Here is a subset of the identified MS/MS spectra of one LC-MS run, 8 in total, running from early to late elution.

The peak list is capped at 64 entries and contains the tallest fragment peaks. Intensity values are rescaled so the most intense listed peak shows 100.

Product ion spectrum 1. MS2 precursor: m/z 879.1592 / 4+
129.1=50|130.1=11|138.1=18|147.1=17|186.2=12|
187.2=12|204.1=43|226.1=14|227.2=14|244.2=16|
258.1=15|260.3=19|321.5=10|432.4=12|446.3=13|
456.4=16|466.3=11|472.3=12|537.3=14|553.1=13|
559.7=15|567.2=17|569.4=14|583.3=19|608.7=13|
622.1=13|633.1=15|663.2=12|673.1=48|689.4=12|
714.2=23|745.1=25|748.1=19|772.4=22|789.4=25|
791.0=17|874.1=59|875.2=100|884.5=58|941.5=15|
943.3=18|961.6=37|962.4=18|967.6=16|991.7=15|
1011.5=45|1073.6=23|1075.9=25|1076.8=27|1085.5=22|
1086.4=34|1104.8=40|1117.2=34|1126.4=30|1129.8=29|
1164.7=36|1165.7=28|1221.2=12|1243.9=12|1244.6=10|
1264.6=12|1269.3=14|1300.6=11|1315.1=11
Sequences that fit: {"KDEGEGAEASVGAGDHQEPGVETVGESASKESELK": 0.90}
Fragment matches:
129.1=50 y1-H2O|130.1=11 ?|138.1=18 ?|147.1=17 y1|186.2=12 ?|
187.2=12 ?|204.1=43 ?|226.1=14 ?|227.2=14 b2-NH3|244.2=16 b2|
258.1=15 ?|260.3=19 y2|321.5=10 ?|432.4=12 ?|446.3=13 y8++|
456.4=16 ?|466.3=11 ?|472.3=12 ?|537.3=14 b11++|553.1=13 ?|
559.7=15 ?|567.2=17 ?|569.4=14 ?|583.3=19 ?|608.7=13 ?|
622.1=13 ?|633.1=15 ?|663.2=12 ?|673.1=48 ?|689.4=12 ?|
714.2=23 ?|745.1=25 ?|748.1=19 ?|772.4=22 ?|789.4=25 ?|
791.0=17 ?|874.1=59 y17++|875.2=100 ?|884.5=58 b18++|941.5=15 ?|
943.3=18 y28+++|961.6=37 b20++|962.4=18 ?|967.6=16 ?|991.7=15 ?|
1011.5=45 ?|1073.6=23 b11|1075.9=25 b22++|1076.8=27 ?|1085.5=22 ?|
1086.4=34 ?|1104.8=40 ?|1117.2=34 b23-H2O++|1126.4=30 b23++|1129.8=29 ?|
1164.7=36 y11|1165.7=28 y11 isotope|1221.2=12 y24++|1243.9=12 ?|1244.6=10 ?|
1264.6=12 ?|1269.3=14 ?|1300.6=11 ?|1315.1=11 ?

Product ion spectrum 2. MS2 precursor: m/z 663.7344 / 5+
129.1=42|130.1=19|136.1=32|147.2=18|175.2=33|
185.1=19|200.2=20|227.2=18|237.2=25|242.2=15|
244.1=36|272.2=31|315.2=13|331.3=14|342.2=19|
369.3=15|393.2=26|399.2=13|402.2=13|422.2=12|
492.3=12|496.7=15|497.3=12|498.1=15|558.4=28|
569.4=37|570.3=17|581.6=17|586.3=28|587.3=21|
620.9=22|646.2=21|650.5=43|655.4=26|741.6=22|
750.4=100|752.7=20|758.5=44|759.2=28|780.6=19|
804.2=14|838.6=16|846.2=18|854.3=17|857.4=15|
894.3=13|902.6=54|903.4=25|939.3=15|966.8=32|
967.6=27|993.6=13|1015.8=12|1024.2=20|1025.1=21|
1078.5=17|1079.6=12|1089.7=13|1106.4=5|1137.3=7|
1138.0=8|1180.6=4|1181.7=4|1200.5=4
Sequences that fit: {"MAQALALQAGSPEDGAPPRGSESTPDSLHKAPK": 0.90}
Fragment matches:
129.1=42 y1-H2O|130.1=19 ?|136.1=32 ?|147.2=18 y1|175.2=33 a2|
185.1=19 b2-H2O|200.2=20 ?|227.2=18 y2-NH3|237.2=25 ?|242.2=15 ?|
244.1=36 y2|272.2=31 ?|315.2=13 y3|331.3=14 b3|342.2=19 ?|
369.3=15 ?|393.2=26 ?|399.2=13 ?|402.2=13 b4|422.2=12 ?|
492.3=12 ?|496.7=15 ?|497.3=12 b5-H2O or y9++|498.1=15 b5-NH3|558.4=28 ?|
569.4=37 ?|570.3=17 ?|581.6=17 ?|586.3=28 b6|587.3=21 ?|
620.9=22 ?|646.2=21 ?|650.5=43 ?|655.4=26 y12++|741.6=22 ?|
750.4=100 ?|752.7=20 ?|758.5=44 y22+++|759.2=28 ?|780.6=19 y7|
804.2=14 ?|838.6=16 ?|846.2=18 ?|854.3=17 y16++|857.4=15 ?|
894.3=13 ?|902.6=54 y17++|903.4=25 ?|939.3=15 ?|966.8=32 y19++|
967.6=27 ?|993.6=13 ?|1015.8=12 ?|1024.2=20 y20++|1025.1=21 ?|
1078.5=17 ?|1079.6=12 ?|1089.7=13 ?|1106.4=5 ?|1137.3=7 y22++|
1138.0=8 ?|1180.6=4 ?|1181.7=4 ?|1200.5=4 ?

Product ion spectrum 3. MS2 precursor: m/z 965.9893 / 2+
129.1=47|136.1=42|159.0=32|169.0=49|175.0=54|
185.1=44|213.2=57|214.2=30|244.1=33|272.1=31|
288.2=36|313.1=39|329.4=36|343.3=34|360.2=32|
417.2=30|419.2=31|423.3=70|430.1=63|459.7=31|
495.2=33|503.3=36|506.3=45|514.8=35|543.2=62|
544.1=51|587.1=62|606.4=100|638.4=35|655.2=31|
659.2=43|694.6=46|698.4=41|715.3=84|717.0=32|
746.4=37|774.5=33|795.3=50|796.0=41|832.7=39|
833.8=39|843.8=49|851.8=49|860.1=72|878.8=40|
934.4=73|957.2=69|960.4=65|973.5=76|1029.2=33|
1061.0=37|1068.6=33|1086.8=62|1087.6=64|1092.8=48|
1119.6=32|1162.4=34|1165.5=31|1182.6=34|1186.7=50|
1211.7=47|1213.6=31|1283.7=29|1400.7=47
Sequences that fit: {"LVESDSDVNANKEELLR": 0.99}
Fragment matches:
129.1=47 ?|136.1=42 ?|159.0=32 ?|169.0=49 ?|175.0=54 y1|
185.1=44 a2|213.2=57 b2|214.2=30 ?|244.1=33 ?|272.1=31 ?|
288.2=36 y2|313.1=39 ?|329.4=36 ?|343.3=34 ?|360.2=32 ?|
417.2=30 ?|419.2=31 ?|423.3=70 ?|430.1=63 ?|459.7=31 ?|
495.2=33 ?|503.3=36 ?|506.3=45 ?|514.8=35 ?|543.2=62 ?|
544.1=51 ?|587.1=62 ?|606.4=100 ?|638.4=35 ?|655.2=31 ?|
659.2=43 y5|694.6=46 y12++|698.4=41 ?|715.3=84 ?|717.0=32 ?|
746.4=37 b7|774.5=33 ?|795.3=50 y14++|796.0=41 ?|832.7=39 ?|
833.8=39 ?|843.8=49 ?|851.8=49 ?|860.1=72 y15++|878.8=40 ?|
934.4=73 ?|957.2=69 precursor-H2O++|960.4=65 ?|973.5=76 ?|1029.2=33 ?|
1061.0=37 ?|1068.6=33 ?|1086.8=62 y9|1087.6=64 ?|1092.8=48 ?|
1119.6=32 ?|1162.4=34 ?|1165.5=31 ?|1182.6=34 ?|1186.7=50 ?|
1211.7=47 ?|1213.6=31 ?|1283.7=29 y11-NH3|1400.7=47 ?

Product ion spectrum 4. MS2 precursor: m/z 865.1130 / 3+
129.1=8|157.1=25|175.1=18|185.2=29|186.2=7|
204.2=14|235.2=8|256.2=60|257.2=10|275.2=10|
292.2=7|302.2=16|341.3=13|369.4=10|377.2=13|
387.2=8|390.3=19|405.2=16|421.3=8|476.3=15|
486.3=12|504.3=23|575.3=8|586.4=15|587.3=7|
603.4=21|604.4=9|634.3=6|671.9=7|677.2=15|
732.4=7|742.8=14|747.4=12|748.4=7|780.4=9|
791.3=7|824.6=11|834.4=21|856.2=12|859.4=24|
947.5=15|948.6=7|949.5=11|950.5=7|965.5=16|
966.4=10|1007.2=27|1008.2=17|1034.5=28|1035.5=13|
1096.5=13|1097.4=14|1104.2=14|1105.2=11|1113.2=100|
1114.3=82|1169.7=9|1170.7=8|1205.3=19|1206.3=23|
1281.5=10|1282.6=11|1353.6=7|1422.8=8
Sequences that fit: {"AIAIPDERTPVASTHSISSATTPDR": 0.90}
Fragment matches:
129.1=8 ?|157.1=25 a2 or y1-H2O|175.1=18 y1|185.2=29 b2|186.2=7 ?|
204.2=14 ?|235.2=8 ?|256.2=60 b3|257.2=10 ?|275.2=10 ?|
292.2=7 ?|302.2=16 ?|341.3=13 a4|369.4=10 b4|377.2=13 ?|
387.2=8 y3|390.3=19 ?|405.2=16 ?|421.3=8 ?|476.3=15 ?|
486.3=12 ?|504.3=23 ?|575.3=8 ?|586.4=15 y11++|587.3=7 ?|
603.4=21 ?|604.4=9 ?|634.3=6 ?|671.9=7 ?|677.2=15 ?|
732.4=7 ?|742.8=14 y21+++|747.4=12 y7|748.4=7 y7 isotope|780.4=9 b15++ or y22+++|
791.3=7 ?|824.6=11 ?|834.4=21 y8|856.2=12 ?|859.4=24 precursor-H2O+++|
947.5=15 y9|948.6=7 y9 isotope|949.5=11 b9-H2O|950.5=7 ?|965.5=16 ?|
966.4=10 ?|1007.2=27 y19++|1008.2=17 ?|1034.5=28 y10|1035.5=13 y10 isotope|
1096.5=13 ?|1097.4=14 ?|1104.2=14 b22++ or y21-H2O++|1105.2=11 ?|1113.2=100 y21++|
1114.3=82 ?|1169.7=9 y22++|1170.7=8 ?|1205.3=19 y23++|1206.3=23 ?|
1281.5=10 ?|1282.6=11 ?|1353.6=7 ?|1422.8=8 b14

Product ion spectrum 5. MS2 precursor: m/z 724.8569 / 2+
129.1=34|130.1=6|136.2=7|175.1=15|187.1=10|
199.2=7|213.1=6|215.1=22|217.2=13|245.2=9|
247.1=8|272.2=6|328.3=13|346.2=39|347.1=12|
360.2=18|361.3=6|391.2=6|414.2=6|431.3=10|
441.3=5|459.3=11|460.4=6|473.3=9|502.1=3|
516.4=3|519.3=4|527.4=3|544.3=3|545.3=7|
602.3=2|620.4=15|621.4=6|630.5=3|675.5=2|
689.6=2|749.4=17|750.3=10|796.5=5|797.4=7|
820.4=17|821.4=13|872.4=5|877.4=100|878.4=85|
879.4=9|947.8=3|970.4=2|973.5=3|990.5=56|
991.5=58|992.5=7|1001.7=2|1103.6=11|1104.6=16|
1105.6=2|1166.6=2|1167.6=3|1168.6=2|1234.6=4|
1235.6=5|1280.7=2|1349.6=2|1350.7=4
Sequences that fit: {"VDMLLGAETQSER": 0.99}
Fragment matches:
129.1=34 ?|130.1=6 ?|136.2=7 ?|175.1=15 y1|187.1=10 a2|
199.2=7 ?|213.1=6 ?|215.1=22 b2|217.2=13 ?|245.2=9 ?|
247.1=8 ?|272.2=6 ?|328.3=13 b3-H2O|346.2=39 b3|347.1=12 ?|
360.2=18 ?|361.3=6 ?|391.2=6 y3|414.2=6 ?|431.3=10 a4|
441.3=5 b4-H2O|459.3=11 b4|460.4=6 ?|473.3=9 ?|502.1=3 ?|
516.4=3 ?|519.3=4 y4|527.4=3 ?|544.3=3 a5|545.3=7 ?|
602.3=2 y5-H2O|620.4=15 y5|621.4=6 y5 isotope|630.5=3 ?|675.5=2 y12++|
689.6=2 ?|749.4=17 y6|750.3=10 y6 isotope|796.5=5 ?|797.4=7 ?|
820.4=17 y7|821.4=13 ?|872.4=5 ?|877.4=100 y8|878.4=85 ?|
879.4=9 ?|947.8=3 ?|970.4=2 ?|973.5=3 y9-NH3|990.5=56 y9|
991.5=58 ?|992.5=7 ?|1001.7=2 ?|1103.6=11 y10|1104.6=16 ?|
1105.6=2 ?|1166.6=2 ?|1167.6=3 ?|1168.6=2 ?|1234.6=4 y11|
1235.6=5 ?|1280.7=2 ?|1349.6=2 y12|1350.7=4 ?

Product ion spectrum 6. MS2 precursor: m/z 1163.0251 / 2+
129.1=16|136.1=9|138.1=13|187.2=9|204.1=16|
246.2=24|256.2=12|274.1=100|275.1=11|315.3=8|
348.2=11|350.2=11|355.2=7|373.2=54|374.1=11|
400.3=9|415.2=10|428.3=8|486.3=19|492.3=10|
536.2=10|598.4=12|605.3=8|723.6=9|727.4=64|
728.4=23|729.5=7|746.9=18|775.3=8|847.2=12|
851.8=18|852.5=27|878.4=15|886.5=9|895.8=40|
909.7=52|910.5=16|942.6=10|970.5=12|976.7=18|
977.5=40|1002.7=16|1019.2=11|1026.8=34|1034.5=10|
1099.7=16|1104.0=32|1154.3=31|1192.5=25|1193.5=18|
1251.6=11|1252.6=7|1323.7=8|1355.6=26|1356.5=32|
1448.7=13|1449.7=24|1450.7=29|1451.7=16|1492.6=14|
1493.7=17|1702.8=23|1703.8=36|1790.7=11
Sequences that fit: {"SWVYSPLHYSARPASDGESDT": 0.99}
Fragment matches:
129.1=16 ?|136.1=9 imm(Y)|138.1=13 ?|187.2=9 ?|204.1=16 ?|
246.2=24 a2|256.2=12 b2-H2O|274.1=100 b2|275.1=11 ?|315.3=8 ?|
348.2=11 ?|350.2=11 ?|355.2=7 b3-H2O|373.2=54 b3|374.1=11 b3 isotope|
400.3=9 ?|415.2=10 ?|428.3=8 ?|486.3=19 ?|492.3=10 ?|
536.2=10 b4|598.4=12 ?|605.3=8 ?|723.6=9 ?|727.4=64 ?|
728.4=23 ?|729.5=7 ?|746.9=18 y14++|775.3=8 ?|847.2=12 ?|
851.8=18 y16++ or b15++|852.5=27 ?|878.4=15 y9|886.5=9 y17-H2O++|895.8=40 y17++|
909.7=52 b16++|910.5=16 ?|942.6=10 ?|970.5=12 b8|976.7=18 ?|
977.5=40 ?|1002.7=16 b18++|1019.2=11 ?|1026.8=34 y19++|1034.5=10 y10|
1099.7=16 ?|1104.0=32 b20++|1154.3=31 precursor-H2O++|1192.5=25 y12|1193.5=18 y12 isotope|
1251.6=11 ?|1252.6=7 ?|1323.7=8 ?|1355.6=26 y13|1356.5=32 ?|
1448.7=13 ?|1449.7=24 ?|1450.7=29 ?|1451.7=16 ?|1492.6=14 y14|
1493.7=17 ?|1702.8=23 y16|1703.8=36 ?|1790.7=11 ?

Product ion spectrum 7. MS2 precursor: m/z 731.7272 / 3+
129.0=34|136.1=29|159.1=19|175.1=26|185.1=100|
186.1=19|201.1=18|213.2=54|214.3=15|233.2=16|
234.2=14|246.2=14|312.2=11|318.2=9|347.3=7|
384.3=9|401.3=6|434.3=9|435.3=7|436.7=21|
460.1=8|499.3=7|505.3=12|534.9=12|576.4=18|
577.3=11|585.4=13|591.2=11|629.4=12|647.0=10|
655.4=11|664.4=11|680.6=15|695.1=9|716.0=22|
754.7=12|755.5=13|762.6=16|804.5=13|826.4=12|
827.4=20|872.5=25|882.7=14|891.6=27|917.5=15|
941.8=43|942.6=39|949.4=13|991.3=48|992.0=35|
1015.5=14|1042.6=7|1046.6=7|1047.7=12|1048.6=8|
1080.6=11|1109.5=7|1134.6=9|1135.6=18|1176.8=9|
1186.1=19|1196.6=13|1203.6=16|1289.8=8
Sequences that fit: {"VIVTEEYANEKELVAASLSK": 0.98}
Fragment matches:
129.0=34 y1-H2O|136.1=29 imm(Y)|159.1=19 ?|175.1=26 ?|185.1=100 a2|
186.1=19 ?|201.1=18 ?|213.2=54 b2|214.3=15 ?|233.2=16 ?|
234.2=14 ?|246.2=14 ?|312.2=11 b3|318.2=9 ?|347.3=7 y3|
384.3=9 ?|401.3=6 ?|434.3=9 y4|435.3=7 ?|436.7=21 ?|
460.1=8 ?|499.3=7 ?|505.3=12 y5|534.9=12 ?|576.4=18 y6|
577.3=11 ?|585.4=13 ?|591.2=11 ?|629.4=12 ?|647.0=10 ?|
655.4=11 ?|664.4=11 ?|680.6=15 y13++|695.1=9 ?|716.0=22 ?|
754.7=12 ?|755.5=13 ?|762.6=16 ?|804.5=13 ?|826.4=12 y15++|
827.4=20 ?|872.5=25 ?|882.7=14 ?|891.6=27 ?|917.5=15 y9|
941.8=43 y17++|942.6=39 ?|949.4=13 ?|991.3=48 y18++|992.0=35 ?|
1015.5=14 ?|1042.6=7 ?|1046.6=7 ?|1047.7=12 y19++|1048.6=8 ?|
1080.6=11 ?|1109.5=7 ?|1134.6=9 ?|1135.6=18 ?|1176.8=9 ?|
1186.1=19 ?|1196.6=13 ?|1203.6=16 ?|1289.8=8 ?

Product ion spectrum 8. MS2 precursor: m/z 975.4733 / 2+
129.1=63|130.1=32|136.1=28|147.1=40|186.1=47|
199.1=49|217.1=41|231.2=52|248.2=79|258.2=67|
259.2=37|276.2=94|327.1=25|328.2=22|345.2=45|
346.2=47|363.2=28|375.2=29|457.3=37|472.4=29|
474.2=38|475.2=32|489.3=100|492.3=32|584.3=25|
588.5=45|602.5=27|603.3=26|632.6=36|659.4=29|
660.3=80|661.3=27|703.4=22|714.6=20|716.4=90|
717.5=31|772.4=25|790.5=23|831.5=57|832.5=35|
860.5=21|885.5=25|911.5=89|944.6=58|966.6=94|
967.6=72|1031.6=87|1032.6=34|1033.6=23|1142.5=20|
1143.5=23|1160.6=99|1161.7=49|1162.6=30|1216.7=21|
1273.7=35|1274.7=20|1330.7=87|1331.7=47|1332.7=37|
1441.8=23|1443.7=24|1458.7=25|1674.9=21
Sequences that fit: {"QFSEQGLESIDGAVNVEK": 0.99}
Fragment matches:
129.1=63 y1-H2O|130.1=32 ?|136.1=28 ?|147.1=40 y1|186.1=47 ?|
199.1=49 ?|217.1=41 ?|231.2=52 ?|248.2=79 a2|258.2=67 b2-H2O|
259.2=37 ?|276.2=94 y2 or b2|327.1=25 ?|328.2=22 ?|345.2=45 b3-H2O|
346.2=47 b3-NH3|363.2=28 b3|375.2=29 y3|457.3=37 ?|472.4=29 y4-NH3|
474.2=38 b4-H2O|475.2=32 ?|489.3=100 y4|492.3=32 b4|584.3=25 ?|
588.5=45 y5|602.5=27 ?|603.3=26 ?|632.6=36 ?|659.4=29 y6|
660.3=80 b6-NH3|661.3=27 b6-NH3 isotope|703.4=22 ?|714.6=20 ?|716.4=90 y7|
717.5=31 y7 isotope|772.4=25 b7-H2O|790.5=23 b7|831.5=57 y8|832.5=35 y8 isotope|
860.5=21 ?|885.5=25 ?|911.5=89 y17++|944.6=58 y9|966.6=94 precursor-H2O++|
967.6=72 ?|1031.6=87 y10|1032.6=34 y10 isotope|1033.6=23 ?|1142.5=20 y11-H2O|
1143.5=23 y11-NH3|1160.6=99 y11|1161.7=49 y11 isotope|1162.6=30 ?|1216.7=21 b11-H2O|
1273.7=35 y12|1274.7=20 y12 isotope|1330.7=87 y13|1331.7=47 y13 isotope|1332.7=37 ?|
1441.8=23 y14-NH3|1443.7=24 b14-H2O|1458.7=25 y14|1674.9=21 y16

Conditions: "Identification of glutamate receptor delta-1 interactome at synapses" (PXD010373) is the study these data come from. The sample is from Mus musculus. The study maps proteins that bind the glutamate receptor delta-1 (GluD1) at developing synapses, to explain how it organises inhibitory synapses. GluD1 was immunoprecipitated from synaptic membrane fractions of postnatal day 15 mouse brains in three independent replicates, each compared with a control pull-down using total rabbit IgG. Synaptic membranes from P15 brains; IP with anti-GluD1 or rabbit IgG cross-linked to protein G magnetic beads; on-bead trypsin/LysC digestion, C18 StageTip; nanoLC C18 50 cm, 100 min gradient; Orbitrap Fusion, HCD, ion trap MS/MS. Experimental condition: strain: Swiss; material: brain synaptic membrane fraction; time: postnatal day 15; extract: immunoprecipitation, on-bead tryptic digest. Digest: trypsin. Fragmentation: HCD; instrument: Orbitrap Fusion Lumos. Fragments were measured at unit resolution, so match them within 0.5 m/z.